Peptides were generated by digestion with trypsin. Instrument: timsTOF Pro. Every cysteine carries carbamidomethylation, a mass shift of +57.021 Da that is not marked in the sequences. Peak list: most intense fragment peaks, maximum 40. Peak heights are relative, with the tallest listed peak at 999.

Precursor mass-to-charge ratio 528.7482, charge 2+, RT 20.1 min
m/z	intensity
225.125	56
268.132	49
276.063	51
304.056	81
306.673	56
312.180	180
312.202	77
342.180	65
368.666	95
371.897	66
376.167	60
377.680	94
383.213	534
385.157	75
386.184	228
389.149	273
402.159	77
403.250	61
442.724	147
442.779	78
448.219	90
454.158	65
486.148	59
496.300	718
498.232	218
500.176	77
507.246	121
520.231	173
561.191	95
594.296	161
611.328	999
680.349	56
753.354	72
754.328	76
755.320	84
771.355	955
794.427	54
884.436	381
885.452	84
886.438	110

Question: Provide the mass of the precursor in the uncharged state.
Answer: First m/z − 1.00728, then × 2: 1055.482 Da.

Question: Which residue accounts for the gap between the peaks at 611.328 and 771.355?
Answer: Gap: 160.027 | Match: cysteine (C) with carbamidomethylation | Residue mass: 160.031

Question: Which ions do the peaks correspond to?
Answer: 268.132 (b2-18) | 276.063 (CD internal) | 312.180 (y2) | 383.213 (y3) | 386.184 (y6^2) | 389.149 (LCD internal) | 442.724 (y7^2) | 496.300 (y4) | 520.231 (precursor-17^2) | 561.191 (b4) | 594.296 (y5-17) | 611.328 (y5) | 753.354 (y6-18) | 754.328 (y6-17) | 771.355 (y6) | 884.436 (y7)

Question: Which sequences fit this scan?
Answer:
1. [Carbamyl]-ELCDIAHR [probable]

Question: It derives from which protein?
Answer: Fructose-bisphosphate aldolase (JEQ12_012484, A0A835ZJZ2), residues 181 to 188; the same sequence is also encoded elsewhere (other genes: 1).

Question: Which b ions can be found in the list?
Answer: b4.

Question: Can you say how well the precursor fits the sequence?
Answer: Expected m/z 528.7482; deviation 0.0 ppm.